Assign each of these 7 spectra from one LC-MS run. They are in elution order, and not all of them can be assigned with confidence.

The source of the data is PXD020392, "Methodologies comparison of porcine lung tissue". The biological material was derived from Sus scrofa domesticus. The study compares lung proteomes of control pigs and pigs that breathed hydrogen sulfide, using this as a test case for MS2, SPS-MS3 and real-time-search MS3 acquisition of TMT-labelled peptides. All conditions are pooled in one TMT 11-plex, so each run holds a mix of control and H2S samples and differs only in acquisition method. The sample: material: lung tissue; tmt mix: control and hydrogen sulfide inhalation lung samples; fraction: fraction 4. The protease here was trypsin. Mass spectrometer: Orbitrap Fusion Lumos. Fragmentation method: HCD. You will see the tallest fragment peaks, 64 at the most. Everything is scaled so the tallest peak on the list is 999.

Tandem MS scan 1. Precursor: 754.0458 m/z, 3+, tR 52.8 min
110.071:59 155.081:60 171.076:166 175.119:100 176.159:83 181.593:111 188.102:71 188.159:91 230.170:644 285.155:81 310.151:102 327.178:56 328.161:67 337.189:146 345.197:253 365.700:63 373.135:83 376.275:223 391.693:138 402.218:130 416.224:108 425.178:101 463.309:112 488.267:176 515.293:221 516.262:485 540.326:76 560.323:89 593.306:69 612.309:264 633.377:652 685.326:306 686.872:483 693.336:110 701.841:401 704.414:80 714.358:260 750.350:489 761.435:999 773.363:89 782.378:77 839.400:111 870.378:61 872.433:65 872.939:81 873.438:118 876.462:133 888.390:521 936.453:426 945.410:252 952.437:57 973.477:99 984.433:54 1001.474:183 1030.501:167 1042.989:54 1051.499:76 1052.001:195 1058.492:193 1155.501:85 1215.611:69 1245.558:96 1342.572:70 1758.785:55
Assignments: 761.435: y(6) | 633.377: y(4) | 230.170: intact tag | 888.390: b(7) | 750.350: b(13)^2 | 516.262: b(3) | 686.872: y(12)^2 | 345.197: b(1) | 945.410: b(8) | 376.275: y(1) | 1058.492: b(9) | 488.267: a(3) | 1030.501: a(9) | 171.076: P[+15.9949]G internal | 876.462: y(7) | 402.218: b(2) | 873.438: y(16)^2 isotope | 463.309: y(2) | 773.363: b(6) | 373.135: P[+15.9949]GSD internal | 872.939: y(16)^2 | 704.414: y(5) | 593.306: y(10)-17^2 | 870.378: b(7)-18 | 327.178: P[+15.9949]GR internal
First choice: [+229.1629]-DGNP[+15.9949]GSDGLP[+15.9949]GRDGAP[+15.9949]GSK[+229.1629] (0.70)

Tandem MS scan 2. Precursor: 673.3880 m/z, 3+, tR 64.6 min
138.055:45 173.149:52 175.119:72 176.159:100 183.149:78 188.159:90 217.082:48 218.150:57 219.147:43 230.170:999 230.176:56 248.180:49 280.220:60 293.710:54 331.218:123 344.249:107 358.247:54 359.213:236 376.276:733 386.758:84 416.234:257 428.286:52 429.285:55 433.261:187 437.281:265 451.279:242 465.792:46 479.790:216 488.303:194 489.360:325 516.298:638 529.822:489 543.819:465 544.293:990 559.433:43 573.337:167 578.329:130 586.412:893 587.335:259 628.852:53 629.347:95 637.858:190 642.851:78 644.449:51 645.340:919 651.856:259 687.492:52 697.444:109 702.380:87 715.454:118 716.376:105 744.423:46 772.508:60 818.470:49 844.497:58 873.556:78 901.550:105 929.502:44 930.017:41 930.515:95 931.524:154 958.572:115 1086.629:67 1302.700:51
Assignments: 230.170: intact tag | 586.412: y(3) | 376.276: y(1) | 543.819: b(7)^2 | 489.360: y(2) | 587.335: b(8)^2 | 651.856: b(9)^2 | 451.279: b(5)^2 | 479.790: b(6)^2 | 931.524: y(6) | 578.329: b(8)-18^2 | 715.454: y(4) | 958.572: b(6) | 697.444: y(4)-18 | 716.376: b(10)^2 | 901.550: b(5) | 386.758: b(4)^2 | 873.556: a(5) | 642.851: b(9)-18^2 | 1086.629: b(7) | 772.508: b(4) | 844.497: y(5) | 358.247: b(3)^2 | 293.710: y(3)^2 | 687.492: a(3) | 1302.700: b(9) | 644.449: b(2) | 217.082: SE internal | 559.433: a(1)
First choice: [+229.1629]-K[+229.1629]GAGEGQSEEPLK[+229.1629] with an M+1 precursor (0.99)

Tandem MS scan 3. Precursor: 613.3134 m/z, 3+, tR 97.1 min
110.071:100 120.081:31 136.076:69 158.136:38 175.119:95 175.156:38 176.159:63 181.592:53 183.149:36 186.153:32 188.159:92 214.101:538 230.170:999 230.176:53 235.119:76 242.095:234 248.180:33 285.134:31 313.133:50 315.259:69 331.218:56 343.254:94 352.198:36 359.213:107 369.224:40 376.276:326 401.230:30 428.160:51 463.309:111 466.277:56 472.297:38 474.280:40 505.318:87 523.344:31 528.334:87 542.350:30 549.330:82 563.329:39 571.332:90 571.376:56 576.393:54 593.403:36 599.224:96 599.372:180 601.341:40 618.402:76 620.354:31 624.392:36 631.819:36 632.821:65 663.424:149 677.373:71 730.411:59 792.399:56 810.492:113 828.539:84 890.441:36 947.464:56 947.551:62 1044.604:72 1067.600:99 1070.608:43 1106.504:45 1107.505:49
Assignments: 230.170: intact tag | 599.372: b(4) | 175.119: y(1) | 343.254: b(1) | 528.334: b(3) | 677.373: y(7) | 315.259: a(1) | 730.411: b(5) | 792.399: y(8) | 947.464: b(7) | 466.277: y(4) | 571.376: a(4) | 369.224: y(3) | 563.329: y(5) | 890.441: b(6) | 352.198: y(3)-17 | 620.354: y(6)
First choice: [+229.1629]-LQGAMC[+57.0215]GVN[+0.9840]GGPPPPR (0.90)

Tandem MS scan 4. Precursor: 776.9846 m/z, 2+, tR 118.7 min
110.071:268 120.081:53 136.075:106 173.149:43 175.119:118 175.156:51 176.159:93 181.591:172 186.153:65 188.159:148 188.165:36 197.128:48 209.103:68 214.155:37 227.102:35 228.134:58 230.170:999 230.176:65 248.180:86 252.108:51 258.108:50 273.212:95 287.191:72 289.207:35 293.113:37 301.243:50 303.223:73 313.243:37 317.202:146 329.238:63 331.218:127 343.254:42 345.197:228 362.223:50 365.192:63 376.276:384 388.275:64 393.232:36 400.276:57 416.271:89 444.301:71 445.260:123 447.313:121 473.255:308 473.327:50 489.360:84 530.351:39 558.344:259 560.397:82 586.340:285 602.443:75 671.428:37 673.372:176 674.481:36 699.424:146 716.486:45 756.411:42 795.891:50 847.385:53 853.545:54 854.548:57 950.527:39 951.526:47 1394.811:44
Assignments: 230.170: intact tag | 376.276: y(1) | 473.255: b(2) | 586.340: b(3) | 110.071: Imm-H | 558.344: a(3) | 345.197: b(1) | 317.202: a(1) | 699.424: b(4) | 445.260: a(2) | 489.360: y(2) | 602.443: y(3) | 365.192: IHN internal | 854.548: y(5) isotope | 853.545: y(5) | 951.526: b(6) isotope | 716.486: y(4) | 950.527: b(6) | 671.428: a(4)
First choice: [+229.1629]-DQLIHNLLK[+229.1629] with an M+1 precursor (0.99)

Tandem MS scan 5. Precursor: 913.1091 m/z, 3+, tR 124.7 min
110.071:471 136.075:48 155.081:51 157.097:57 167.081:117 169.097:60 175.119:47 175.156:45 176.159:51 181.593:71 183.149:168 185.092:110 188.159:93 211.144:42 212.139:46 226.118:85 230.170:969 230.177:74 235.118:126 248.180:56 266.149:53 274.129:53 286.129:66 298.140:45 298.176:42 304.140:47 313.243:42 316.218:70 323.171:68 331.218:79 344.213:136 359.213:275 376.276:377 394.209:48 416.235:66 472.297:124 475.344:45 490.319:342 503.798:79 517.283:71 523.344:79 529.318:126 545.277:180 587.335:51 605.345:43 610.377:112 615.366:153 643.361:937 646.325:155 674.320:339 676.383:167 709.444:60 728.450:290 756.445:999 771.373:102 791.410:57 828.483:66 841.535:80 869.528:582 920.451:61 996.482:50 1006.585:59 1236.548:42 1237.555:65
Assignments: 230.170: intact tag | 376.276: y(1) | 674.320: b(4) | 545.277: b(3) | 646.325: a(4) | 610.377: y(3) | 771.373: b(5) | 523.344: y(2) | 517.283: a(3) | 416.235: b(2) | 828.483: y(5) | 996.482: b(7)
First choice: [+229.1629]-GEEEPPQAGPAEEDGGEAFSFK[+229.1629] with an M+1 precursor (0.90)

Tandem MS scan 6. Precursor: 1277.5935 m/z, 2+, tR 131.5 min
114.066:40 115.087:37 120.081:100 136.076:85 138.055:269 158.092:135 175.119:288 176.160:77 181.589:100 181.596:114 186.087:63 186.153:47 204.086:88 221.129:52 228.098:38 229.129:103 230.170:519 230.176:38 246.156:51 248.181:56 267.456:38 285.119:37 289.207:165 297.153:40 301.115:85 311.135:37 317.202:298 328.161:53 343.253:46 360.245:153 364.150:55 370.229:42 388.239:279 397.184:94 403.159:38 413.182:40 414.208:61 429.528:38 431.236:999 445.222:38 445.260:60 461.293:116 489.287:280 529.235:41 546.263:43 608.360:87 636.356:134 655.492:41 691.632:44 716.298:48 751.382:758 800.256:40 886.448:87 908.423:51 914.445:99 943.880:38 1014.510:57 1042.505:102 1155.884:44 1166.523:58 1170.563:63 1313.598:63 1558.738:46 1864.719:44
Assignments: 431.236: y(4) | 751.382: b(5) | 230.170: intact tag | 317.202: b(1) | 175.119: y(1) | 489.287: b(3) | 388.239: b(2) | 289.207: a(1) | 360.245: a(2) | 158.092: y(1)-17 | 636.356: b(4) | 461.293: a(3) | 229.129: y(2)-17 | 1042.505: b(7) | 120.081: Imm-F | 914.445: b(6) | 608.360: a(4) | 886.448: a(6) | 301.115: DGQ internal | 136.076: Imm-Y | 1313.598: y(13) | 1170.563: b(8) | 186.087: GQ internal | 414.208: y(4)-17 | 1166.523: y(12) | 1014.510: a(7) | 364.150: TFD internal | 328.161: QQA internal | 908.423: y(9) | 246.156: y(2) | 546.263: y(5) | 370.229: b(2)-18 | 529.235: y(5)-17
First choice: [+229.1629]-SATFDYQQAFGNSTGGFDGQAR (0.99)

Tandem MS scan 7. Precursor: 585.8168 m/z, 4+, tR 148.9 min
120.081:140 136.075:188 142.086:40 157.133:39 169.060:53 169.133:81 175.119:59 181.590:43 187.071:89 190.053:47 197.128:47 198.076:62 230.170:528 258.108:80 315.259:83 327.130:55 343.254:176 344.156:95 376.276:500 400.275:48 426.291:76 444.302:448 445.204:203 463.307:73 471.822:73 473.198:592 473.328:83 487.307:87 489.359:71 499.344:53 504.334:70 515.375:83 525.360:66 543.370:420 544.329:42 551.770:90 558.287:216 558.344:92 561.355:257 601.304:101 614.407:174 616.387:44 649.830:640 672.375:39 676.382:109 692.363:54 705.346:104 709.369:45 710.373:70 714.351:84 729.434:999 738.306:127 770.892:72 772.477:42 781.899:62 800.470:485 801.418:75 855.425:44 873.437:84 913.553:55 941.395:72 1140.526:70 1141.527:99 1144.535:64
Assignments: 729.434: b(5) | 649.830: y(9)^2 | 230.170: intact tag | 376.276: y(1) | 800.470: b(6) | 444.302: b(2) | 543.370: b(3) | 561.355: y(3) | 343.254: b(1) | 614.407: b(4) | 120.081: Imm-F | 738.306: PVQFE[+21.9819]D internal | 676.382: y(4) | 705.346: y(10)-18^2 | 601.304: y(8)^2 | 551.770: y(7)^2 | 187.071: AD internal | 487.307: y(2)-17 | 714.351: y(10)^2 | 315.259: a(1) | 515.375: a(3) | 169.133: PV-28 internal | 258.108: ADA internal | 426.291: b(2)-18 | 770.892: y(11)^2 | 504.334: y(2) | 525.360: b(3)-18 | 913.553: b(7) | 197.128: PV internal | 772.477: a(6) | 544.329: y(3)-17
First choice: [+229.1629]-LTVADALEPVQFEDGQK[+229.1629] + a sodium ion in place of a proton (+21.982 Da) (site open) (0.90)